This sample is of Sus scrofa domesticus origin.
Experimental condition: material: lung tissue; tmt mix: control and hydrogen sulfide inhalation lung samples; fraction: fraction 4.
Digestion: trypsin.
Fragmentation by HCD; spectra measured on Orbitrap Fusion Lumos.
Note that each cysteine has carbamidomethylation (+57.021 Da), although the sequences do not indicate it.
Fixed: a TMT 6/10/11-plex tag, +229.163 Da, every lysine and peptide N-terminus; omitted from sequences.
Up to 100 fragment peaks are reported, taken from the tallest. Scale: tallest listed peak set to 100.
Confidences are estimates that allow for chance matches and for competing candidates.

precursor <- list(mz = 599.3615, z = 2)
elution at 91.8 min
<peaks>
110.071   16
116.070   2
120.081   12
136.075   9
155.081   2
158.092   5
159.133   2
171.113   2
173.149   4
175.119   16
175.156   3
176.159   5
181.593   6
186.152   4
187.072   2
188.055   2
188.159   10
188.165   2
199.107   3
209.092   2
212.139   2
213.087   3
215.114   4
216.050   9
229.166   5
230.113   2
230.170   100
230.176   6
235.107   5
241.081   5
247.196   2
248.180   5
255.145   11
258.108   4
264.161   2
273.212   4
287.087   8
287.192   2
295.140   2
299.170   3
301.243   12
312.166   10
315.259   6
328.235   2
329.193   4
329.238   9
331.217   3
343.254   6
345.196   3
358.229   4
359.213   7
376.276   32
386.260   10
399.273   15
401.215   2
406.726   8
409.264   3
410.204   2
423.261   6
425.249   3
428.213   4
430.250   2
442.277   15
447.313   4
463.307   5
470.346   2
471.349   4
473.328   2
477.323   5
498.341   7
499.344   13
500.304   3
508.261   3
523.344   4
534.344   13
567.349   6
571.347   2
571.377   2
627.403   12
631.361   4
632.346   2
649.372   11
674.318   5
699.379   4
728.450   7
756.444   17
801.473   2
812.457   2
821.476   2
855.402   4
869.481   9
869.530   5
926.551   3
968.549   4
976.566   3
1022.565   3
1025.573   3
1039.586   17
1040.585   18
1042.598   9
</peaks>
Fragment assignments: 175.119 -> y1+; 329.193 -> y3+; 442.277 -> y4+; 699.379 -> y6+; 812.457 -> y7+; 869.481 -> y8+; 329.238 -> b1+; 386.260 -> b2+; 499.344 -> b3+; 627.403 -> b4+; 756.444 -> b5+; 869.530 -> b6+; 926.551 -> b7+; 158.092 -> y1-NH3+; 255.145 -> y2-NH3+; 312.166 -> y3-NH3+; 425.249 -> y4-NH3+; 301.243 -> a1+; 471.349 -> a3+; 728.450 -> a5+; 299.170 -> internal GIQ; 428.213 -> internal GIQE; 230.170 -> intact tag
Top hit: VGIQELGPR (secure)
Mods: only the fixed ones
Calculated mass: 1196.7080 Da
Precursor error: +0.4 ppm
Cleavages seen: 8 of 8
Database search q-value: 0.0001
Source protein: Ribosome production factor 1 (RPF1, A0A8D0JHJ0)
Position in protein: 303-311